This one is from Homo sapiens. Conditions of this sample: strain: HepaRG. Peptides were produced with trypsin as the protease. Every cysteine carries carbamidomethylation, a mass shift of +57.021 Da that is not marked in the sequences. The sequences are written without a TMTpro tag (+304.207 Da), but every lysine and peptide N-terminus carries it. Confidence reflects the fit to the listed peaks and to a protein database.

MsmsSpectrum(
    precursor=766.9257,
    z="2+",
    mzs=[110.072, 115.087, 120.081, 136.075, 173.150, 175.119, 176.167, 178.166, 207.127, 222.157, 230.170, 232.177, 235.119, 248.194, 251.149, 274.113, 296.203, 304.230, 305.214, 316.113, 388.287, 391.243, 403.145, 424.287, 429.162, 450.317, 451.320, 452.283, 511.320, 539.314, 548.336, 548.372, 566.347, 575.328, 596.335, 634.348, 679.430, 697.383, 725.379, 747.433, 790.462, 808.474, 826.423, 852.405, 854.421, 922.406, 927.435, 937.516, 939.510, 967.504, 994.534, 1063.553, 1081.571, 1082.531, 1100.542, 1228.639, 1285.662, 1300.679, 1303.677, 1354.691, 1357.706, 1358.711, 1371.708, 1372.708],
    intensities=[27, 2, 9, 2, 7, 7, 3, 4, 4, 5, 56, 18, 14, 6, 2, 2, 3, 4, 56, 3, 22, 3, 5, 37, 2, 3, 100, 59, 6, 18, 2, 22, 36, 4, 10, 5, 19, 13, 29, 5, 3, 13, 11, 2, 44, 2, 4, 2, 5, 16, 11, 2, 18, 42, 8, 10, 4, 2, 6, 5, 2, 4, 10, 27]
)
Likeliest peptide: FSGEELDK - confident
Formula: C56[13C]14H111N11[15N]4O22; Precursor mass error: -0.7 ppm; Cleavages seen: 7 of 7; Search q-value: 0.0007; Source protein: Alpha-2-macroglobulin receptor-associated protein (LRPAP1, P30533); Residues: 164-171; Neutral mass: 1531.837 Da
Annotated peaks: [(451.320, "y_1"), (452.283, "b_1"), (305.214, "cleaved tag"), (854.421, "b_5"), (1082.531, "b_7"), (424.287, "a_1"), (566.347, "y_2"), (725.379, "b_4"), (679.430, "y_3"), (1081.571, "y_7"), (539.314, "b_2"), (967.504, "b_6"), (697.383, "a_4"), (808.474, "y_4"), (826.423, "a_5"), (994.534, "y_6"), (596.335, "b_3"), (120.081, "imm F"), (511.320, "a_2"), (939.510, "a_6"), (403.145, "internal SGEE"), (316.113, "internal GEE"), (790.462, "y_4-H2O"), (548.336, "y_2-H2O"), (937.516, "y_5"), (1063.553, "y_7-H2O")]